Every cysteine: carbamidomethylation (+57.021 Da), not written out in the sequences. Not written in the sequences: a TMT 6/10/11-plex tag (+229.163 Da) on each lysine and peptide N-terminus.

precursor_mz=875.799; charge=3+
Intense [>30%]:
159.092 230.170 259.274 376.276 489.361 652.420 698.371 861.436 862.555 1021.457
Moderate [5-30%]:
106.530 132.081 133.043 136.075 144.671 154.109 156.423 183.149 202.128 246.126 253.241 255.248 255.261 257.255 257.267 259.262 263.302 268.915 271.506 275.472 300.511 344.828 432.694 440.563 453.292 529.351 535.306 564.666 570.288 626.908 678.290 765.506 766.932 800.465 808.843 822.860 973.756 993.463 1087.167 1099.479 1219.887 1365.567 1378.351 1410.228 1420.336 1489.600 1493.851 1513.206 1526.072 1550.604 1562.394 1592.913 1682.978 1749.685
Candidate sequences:
#1 FGTYYCLSEWLNPLYLK 99%
Mods: only the fixed ones; Molecular formula: C121[13C]8H187N23[15N]2O31S; Calculated mass: 2624.3755 Da; Explained intensity: 40%; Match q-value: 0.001; From protein: alpha-L-fucosidase (MGAL_10B090595, A0A8B6FU21); Location: 55-71; Organism: Mytilus galloprovincialis
Explained peaks:
159.092,imm W
698.371,b4
230.170,tag ion
861.436,b5
862.555,y5
1021.457,b6
376.276,y1
652.420,y3
489.361,y2
993.463,a6
136.075,imm Y
535.306,b3
765.506,y4
133.043,imm C(cam)

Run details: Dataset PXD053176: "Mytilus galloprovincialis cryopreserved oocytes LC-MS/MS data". The sample originates from Mytilus galloprovincialis. Recorded for this sample: material: oocytes; multiplexed conditions: seawater control, DMSO 1.5 M, ethylene glycol 1.5 M, each cryoprotectant with flash freezing or monitored slow freezing; fraction: 8. Enzyme used for proteolysis: trypsin. Measured on LTQ Orbitrap Elite.